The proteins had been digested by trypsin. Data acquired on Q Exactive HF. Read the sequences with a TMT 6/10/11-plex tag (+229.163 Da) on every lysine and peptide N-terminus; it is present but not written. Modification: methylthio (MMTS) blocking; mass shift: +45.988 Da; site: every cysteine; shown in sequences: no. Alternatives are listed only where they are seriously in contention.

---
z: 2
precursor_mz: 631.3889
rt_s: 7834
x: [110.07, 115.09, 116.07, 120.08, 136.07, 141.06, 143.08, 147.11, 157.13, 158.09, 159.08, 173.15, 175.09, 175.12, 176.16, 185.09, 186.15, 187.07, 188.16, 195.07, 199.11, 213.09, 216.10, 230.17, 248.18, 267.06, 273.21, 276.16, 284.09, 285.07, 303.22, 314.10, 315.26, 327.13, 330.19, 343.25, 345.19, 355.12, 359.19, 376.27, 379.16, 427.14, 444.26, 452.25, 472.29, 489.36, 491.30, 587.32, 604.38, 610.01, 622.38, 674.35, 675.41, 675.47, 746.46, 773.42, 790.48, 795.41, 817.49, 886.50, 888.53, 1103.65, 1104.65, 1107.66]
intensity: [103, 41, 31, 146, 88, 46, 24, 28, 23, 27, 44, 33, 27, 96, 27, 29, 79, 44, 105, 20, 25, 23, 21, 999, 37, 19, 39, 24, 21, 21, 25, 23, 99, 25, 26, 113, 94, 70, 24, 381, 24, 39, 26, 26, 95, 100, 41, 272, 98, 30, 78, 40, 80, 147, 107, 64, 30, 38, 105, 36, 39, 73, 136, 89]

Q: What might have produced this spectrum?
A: LEDSVLK
P(correct): 99%

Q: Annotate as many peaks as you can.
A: 230.17 = whole tag, 315.26 = a1, 343.25 = b1, 376.27 = y1, 472.29 = b2, 489.36 = y2, 587.32 = b3, 622.38 = prec-H2O++, 674.35 = b4, 773.42 = b5, 790.48 = y5, 886.50 = b6

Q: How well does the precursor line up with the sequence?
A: The expected m/z is 631.3920, making the error -5.0 ppm.